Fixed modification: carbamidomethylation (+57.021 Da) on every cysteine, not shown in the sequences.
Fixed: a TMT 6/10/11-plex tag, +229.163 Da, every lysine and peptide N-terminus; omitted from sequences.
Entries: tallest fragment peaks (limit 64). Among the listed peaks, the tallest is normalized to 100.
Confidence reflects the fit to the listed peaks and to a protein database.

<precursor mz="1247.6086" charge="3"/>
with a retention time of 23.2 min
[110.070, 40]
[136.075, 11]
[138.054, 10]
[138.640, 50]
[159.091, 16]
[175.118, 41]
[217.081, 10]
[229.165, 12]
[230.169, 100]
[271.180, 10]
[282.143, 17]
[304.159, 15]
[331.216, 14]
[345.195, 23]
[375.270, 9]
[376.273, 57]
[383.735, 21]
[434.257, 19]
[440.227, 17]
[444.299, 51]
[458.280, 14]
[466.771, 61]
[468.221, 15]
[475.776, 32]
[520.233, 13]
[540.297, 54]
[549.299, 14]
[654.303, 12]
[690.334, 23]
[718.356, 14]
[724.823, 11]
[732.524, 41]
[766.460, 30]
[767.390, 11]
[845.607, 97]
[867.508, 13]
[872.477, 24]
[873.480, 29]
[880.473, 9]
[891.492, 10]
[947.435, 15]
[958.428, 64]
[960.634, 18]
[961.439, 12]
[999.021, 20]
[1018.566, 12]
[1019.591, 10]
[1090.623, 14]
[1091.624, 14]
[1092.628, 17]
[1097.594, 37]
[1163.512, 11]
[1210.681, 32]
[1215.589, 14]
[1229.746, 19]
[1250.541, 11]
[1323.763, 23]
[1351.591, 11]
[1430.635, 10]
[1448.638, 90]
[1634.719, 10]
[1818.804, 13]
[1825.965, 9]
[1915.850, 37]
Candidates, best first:
- TLPPQTTELLSESQAPPSWPTSSEQEGLSEER, very high, 99%
Formula: C158[13C]4H255N40[15N]O60 | Calculated monoisotopic mass: 3739.8267 Da | Matched intensity: 47% | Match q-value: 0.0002
Peak annotations: y1 (175.118) | y2 (304.159) | y4 (520.233) | y6 (690.334) | y8 (947.435) | y10 (1163.512) | y11 (1250.541) | y12 (1351.591) | y13 (1448.638) | y13++ (724.823) | y14 (1634.719) | y16 (1818.804) | y17 (1915.850) | y17++ (958.428) | b1 (331.216) | b2 (444.299) | b5 (766.460) | b6 (867.508) | b8 (1097.594) | b9 (1210.681) | b10 (1323.763) | b15 (1825.965) | y13-H2O (1430.635) | PPS internal (282.143) | PPSW internal (468.221) | PPQTTE internal (654.303) | imm(W) (159.091) | cleaved tag (230.169)

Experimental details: enzyme=trypsin. The fragments were produced by HCD.